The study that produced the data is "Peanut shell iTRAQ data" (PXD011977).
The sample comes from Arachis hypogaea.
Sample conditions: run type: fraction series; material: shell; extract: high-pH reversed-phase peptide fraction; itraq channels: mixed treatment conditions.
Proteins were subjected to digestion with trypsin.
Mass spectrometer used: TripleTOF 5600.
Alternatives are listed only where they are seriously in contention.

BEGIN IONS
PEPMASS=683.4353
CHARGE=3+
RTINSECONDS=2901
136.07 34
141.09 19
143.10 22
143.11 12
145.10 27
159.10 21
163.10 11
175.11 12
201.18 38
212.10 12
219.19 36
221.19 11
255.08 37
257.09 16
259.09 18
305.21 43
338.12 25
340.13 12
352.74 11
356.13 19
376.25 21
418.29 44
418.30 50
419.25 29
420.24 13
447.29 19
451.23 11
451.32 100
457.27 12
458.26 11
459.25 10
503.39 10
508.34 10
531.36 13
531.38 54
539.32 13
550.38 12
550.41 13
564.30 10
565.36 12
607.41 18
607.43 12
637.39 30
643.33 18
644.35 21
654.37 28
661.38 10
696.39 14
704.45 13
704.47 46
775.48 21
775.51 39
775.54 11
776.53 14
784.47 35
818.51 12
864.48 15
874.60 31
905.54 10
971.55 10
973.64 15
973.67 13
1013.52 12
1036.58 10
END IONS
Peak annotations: y1 451.32, b2 531.38, b1 418.30, b4 775.51, y10++ 637.39, y3 607.41, b6 973.64, y4 704.45, y2 550.38, y5 818.51, y4++ 352.74, a2 503.39
Best hit: [+304.2054]-ILPFVVSGLNPGVK[+304.2054] - 0.99
Formula: C83[13C]14H162N22[15N]2O23; Calculated mass: 2047.2655 Da; Intensity explained: 27%; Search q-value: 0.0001; Neutral mass: 2047.284 Da